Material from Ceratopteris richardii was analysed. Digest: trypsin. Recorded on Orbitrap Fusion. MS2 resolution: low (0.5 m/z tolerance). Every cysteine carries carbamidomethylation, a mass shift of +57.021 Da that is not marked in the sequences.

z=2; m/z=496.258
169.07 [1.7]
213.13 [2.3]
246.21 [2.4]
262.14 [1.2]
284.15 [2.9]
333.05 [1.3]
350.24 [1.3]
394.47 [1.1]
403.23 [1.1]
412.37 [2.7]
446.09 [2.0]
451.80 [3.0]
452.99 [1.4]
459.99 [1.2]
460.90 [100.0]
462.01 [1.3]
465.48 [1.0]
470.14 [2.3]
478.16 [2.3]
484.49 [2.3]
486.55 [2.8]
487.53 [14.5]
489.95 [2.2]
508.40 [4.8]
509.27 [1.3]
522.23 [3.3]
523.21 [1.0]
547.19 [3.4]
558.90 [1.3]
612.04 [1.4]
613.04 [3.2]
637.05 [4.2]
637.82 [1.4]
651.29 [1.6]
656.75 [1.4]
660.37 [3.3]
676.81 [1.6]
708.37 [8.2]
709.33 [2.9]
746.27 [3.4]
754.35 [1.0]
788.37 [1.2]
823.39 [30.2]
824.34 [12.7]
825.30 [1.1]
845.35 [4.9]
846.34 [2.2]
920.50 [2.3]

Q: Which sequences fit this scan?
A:
  APDGEYIVK, 99%

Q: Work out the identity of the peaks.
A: 246.21 (y2); 284.15 (b3); 412.37 (y7^2); 451.80 (y8-18^2); 460.90 (y8^2); 470.14 (b5); 487.53 (precursor-18^2); 522.23 (y4); 523.21 (y4 M+1); 708.37 (y6); 709.33 (y6 M+1); 746.27 (b7); 823.39 (y7); 824.34 (y7 M+1); 845.35 (b8); 846.34 (b8 M+1); 920.50 (y8)

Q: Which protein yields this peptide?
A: DJ-1/PfpI domain-containing protein (KP509_30G059300, A0A8T2R520), residues 146 to 154.

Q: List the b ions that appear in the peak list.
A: b3, b5, b7 and b8.

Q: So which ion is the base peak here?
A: The m/z 460.90 peak is y8^2, meaning the last 8 residues (PDGEYIVK), charge 2+.